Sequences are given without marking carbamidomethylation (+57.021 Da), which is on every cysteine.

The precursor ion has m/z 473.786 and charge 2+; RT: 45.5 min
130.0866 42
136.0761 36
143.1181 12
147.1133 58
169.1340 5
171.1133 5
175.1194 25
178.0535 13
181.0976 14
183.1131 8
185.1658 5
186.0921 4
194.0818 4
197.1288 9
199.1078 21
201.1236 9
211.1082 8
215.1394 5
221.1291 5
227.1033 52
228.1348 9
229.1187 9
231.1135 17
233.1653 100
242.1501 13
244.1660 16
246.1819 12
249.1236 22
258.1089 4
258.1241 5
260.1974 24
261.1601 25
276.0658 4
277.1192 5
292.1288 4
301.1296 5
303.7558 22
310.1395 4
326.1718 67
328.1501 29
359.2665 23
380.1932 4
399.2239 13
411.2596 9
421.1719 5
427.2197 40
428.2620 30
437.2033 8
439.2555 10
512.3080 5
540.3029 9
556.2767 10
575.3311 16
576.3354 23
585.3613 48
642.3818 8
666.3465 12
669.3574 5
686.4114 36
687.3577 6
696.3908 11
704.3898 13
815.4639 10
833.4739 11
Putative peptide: LFTPEVIK (99%)
Modifications: none; Elemental formula: C46H75N9O12; Matched intensity: 48%; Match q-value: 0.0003; Precursor neutral mass: 945.557 Da; Residues whose order the peaks leave open: P4-E5
Identified fragments: 130.0866 = y1-NH3; 147.1133 = y1; 233.1653 = a2; 260.1974 = y2; 261.1601 = b2; 310.1395 = int. TPE-H2O; 326.1718 = int. PEV; 328.1501 = int. TPE; 359.2665 = y3; 427.2197 = int. TPEV; 439.2555 = int. PEVI; 585.3613 = y5; 669.3574 = b6-H2O; 686.4114 = y6; 815.4639 = y7-H2O; 833.4739 = y7

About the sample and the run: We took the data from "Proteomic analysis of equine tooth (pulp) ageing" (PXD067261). The sample was obtained from Equus caballus. nanoLC C18 90-min gradient, Q Exactive HF data-dependent top-16 HCD, label-free quantification. Protease used: trypsin. Run on Q Exactive HF.